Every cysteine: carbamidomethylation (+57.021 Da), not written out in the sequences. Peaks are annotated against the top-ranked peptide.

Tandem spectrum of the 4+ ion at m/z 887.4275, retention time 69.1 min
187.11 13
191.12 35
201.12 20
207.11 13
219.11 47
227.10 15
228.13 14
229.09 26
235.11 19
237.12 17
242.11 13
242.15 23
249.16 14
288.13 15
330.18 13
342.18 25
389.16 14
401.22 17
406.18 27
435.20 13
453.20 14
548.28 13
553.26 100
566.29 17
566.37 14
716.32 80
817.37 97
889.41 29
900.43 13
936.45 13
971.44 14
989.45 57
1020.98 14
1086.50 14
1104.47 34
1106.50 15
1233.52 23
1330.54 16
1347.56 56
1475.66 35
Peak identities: y3 (406.18); y4 (553.26); y5 (716.32); y6 (817.37); y8 (989.45); y9 (1104.47); y10 (1233.52); y11 (1347.56); y12 (1475.66); b2 (219.11); b5 (566.29); y3-17 (389.16); y8-18 (971.44); y11-17 (1330.54); y17-17^2 (1020.98); b4-18 (435.20); b5-18 (548.28); b9-18 (936.45); a2 (191.12); internal-SL (201.12); internal-FS-28 (207.11); internal-IN (228.13); internal-NN (229.09); internal-FS (235.11); internal-LQ (242.15); internal-INN (342.18)
ID: FAFSLETSASTAYLQINNLKNEDTATYFCAR [high]
Precursor mass error: +1.0 ppm
Bond coverage: 11 of 30
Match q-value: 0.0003
Residues the ladder does not order: F1-A2, F3-L5, E6-L19, T24-A25, C29-R31

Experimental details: Proteins were subjected to digestion with trypsin. The instrument was Q Exactive, and the fragmentation method was HCD.